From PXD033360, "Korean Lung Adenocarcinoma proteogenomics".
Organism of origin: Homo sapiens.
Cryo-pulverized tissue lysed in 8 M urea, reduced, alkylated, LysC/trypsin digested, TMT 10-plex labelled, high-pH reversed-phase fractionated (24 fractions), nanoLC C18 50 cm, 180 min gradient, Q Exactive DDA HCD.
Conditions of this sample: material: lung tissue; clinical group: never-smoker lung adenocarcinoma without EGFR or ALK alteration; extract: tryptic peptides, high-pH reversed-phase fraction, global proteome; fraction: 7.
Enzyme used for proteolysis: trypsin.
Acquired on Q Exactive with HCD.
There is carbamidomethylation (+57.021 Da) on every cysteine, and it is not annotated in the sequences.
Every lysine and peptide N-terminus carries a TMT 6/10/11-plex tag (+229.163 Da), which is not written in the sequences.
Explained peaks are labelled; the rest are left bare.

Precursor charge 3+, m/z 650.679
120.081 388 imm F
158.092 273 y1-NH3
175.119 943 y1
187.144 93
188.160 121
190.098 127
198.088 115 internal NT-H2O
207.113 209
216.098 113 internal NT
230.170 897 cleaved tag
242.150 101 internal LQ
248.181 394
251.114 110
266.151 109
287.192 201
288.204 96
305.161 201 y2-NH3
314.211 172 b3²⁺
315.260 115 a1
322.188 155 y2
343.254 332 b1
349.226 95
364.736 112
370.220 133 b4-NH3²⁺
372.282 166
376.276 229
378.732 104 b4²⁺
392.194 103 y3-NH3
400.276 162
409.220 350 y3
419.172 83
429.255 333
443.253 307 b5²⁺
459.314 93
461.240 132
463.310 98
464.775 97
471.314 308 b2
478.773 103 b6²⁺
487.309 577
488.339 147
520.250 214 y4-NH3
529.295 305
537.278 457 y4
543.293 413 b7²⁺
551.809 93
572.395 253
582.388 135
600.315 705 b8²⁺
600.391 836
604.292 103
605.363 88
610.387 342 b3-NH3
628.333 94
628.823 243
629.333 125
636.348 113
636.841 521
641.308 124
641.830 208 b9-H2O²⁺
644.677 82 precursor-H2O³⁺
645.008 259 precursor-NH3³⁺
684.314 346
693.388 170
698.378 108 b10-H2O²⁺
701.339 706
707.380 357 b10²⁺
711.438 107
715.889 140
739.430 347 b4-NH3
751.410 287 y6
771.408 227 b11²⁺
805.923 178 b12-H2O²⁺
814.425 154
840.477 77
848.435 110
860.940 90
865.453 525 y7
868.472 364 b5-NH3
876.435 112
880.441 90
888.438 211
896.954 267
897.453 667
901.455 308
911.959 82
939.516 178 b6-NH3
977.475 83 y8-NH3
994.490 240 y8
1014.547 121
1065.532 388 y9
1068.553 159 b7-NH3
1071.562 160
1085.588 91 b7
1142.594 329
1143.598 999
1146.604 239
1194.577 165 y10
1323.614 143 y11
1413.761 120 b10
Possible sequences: {"LQREEAENTLQSFR": 0.99}
Formula: C80[13C]4H137N24[15N]O28 | Share of listed intensity explained: 49% | Bond coverage: 12 of 13 | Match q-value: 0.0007 | Protein's organism: Homo sapiens | Observed mass: 1949.015 Da